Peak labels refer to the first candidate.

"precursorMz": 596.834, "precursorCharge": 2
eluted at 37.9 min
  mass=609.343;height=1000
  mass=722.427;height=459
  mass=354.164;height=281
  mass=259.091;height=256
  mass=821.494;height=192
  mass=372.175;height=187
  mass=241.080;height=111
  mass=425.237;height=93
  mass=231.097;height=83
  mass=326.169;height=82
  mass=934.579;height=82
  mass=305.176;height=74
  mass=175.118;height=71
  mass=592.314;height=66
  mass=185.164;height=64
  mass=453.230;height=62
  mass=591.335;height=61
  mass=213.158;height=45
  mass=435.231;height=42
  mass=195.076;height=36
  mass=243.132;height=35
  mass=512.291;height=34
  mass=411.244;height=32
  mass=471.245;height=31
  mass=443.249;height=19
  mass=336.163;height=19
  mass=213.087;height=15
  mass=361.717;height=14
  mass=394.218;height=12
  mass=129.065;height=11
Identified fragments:
- y1, 175.118
- y3, 411.244
- y4, 512.291
- y5, 609.343
- y5 2+, 305.176
- y6, 722.427
- y6 2+, 361.717
- y7, 821.494
- y8, 934.579
- b2, 259.091
- b3, 372.175
- b4, 471.245
- y3-NH3, 394.218
- y5-H2O, 591.335
- y5-NH3, 592.314
- b2-H2O, 241.080
- b3-H2O, 354.164
- b4-H2O, 453.230
- a2, 231.097
- a4, 443.249
- internal LV-CO, 185.164
- internal LV, 213.158
- internal EL, 243.132
- internal PTH, 336.163
- internal PTHV, 435.231
Sequence: EELVIPTHVR
Conf.: 0.99
Modified residues: none | Elemental formula: C53H89N15O16 | Calculated monoisotopic mass: 1191.6612 Da | Matched intensity: 93% | Source protein: Left-right determination factor 1 (LEFTY1, O75610) | Protein positions: 49-58 | Neutral mass: 1191.653 Da | Residues the ladder does not order: H8-V9

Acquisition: This sample is of Homo sapiens origin. Precursor fragmentation: HCD.